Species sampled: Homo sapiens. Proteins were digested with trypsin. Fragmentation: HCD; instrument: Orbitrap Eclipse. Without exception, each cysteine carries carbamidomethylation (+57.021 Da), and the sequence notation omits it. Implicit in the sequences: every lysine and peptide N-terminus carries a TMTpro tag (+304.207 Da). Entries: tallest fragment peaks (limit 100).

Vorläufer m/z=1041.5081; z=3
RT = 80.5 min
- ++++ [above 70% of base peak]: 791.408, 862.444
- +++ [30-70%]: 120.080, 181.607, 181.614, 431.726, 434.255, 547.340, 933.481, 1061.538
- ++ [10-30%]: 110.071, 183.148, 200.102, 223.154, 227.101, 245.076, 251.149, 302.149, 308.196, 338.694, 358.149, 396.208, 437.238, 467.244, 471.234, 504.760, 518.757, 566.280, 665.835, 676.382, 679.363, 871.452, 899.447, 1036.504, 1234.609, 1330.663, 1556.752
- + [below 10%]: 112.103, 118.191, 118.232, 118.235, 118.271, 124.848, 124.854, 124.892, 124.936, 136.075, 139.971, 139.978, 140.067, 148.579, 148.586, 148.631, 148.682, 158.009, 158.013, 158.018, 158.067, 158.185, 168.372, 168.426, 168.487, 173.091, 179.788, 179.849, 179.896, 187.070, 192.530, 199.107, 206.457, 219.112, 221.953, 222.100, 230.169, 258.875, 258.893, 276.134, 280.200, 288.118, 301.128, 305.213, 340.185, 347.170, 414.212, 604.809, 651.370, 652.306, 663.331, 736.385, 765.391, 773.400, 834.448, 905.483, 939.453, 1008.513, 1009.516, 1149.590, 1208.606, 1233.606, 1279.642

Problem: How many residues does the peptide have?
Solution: Length: 25 residues.

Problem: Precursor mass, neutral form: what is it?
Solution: 3121.502 Da, calculated as (m/z − 1.00728) × 3.

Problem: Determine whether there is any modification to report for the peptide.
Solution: No modifications to list.

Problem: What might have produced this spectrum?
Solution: EIEDAAQFATADPEPPLEELGYHIY [99%]

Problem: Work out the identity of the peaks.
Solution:
* 110.071 = imm(H)
* 120.080 = imm(F)
* 136.075 = imm(Y)
* 173.091 = int AT
* 187.070 = int DA
* 199.107 = int PE-CO
* 200.102 = int AQ
* 219.112 = int FA
* 223.154 = int HI-CO
* 227.101 = int PE
* 245.076 = int ED
* 251.149 = int HI
* 276.134 = int QF
* 288.118 = int TAD
* 301.128 = int YH
* 305.213 = tag ion
* 308.196 = int PPL
* 340.185 = int PLE
* 347.170 = int AQF
* 358.149 = int GYH
* 414.212 = y3-H2O
* 434.255 = b1
* 437.238 = int EPPL
* 471.234 = int LGYH
* 547.340 = b2
* 566.280 = int PPLEE
* 652.306 = y5
* 663.331 = int PEPPLE
* 665.835 = y11^2
* 676.382 = b3
* 679.363 = int PPLEEL
* 765.391 = y6
* 773.400 = b4-H2O
* 791.408 = b4
* 834.448 = a5
* 862.444 = b5
* 905.483 = a6
* 933.481 = b6
* 1061.538 = b7
* 1208.606 = b8
* 1233.606 = y10
* 1279.642 = b9
* 1330.663 = y11
* 1556.752 = y13

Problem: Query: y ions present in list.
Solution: y5, y6, y10, y11 and y13.

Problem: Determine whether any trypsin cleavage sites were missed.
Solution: No missed cleavages.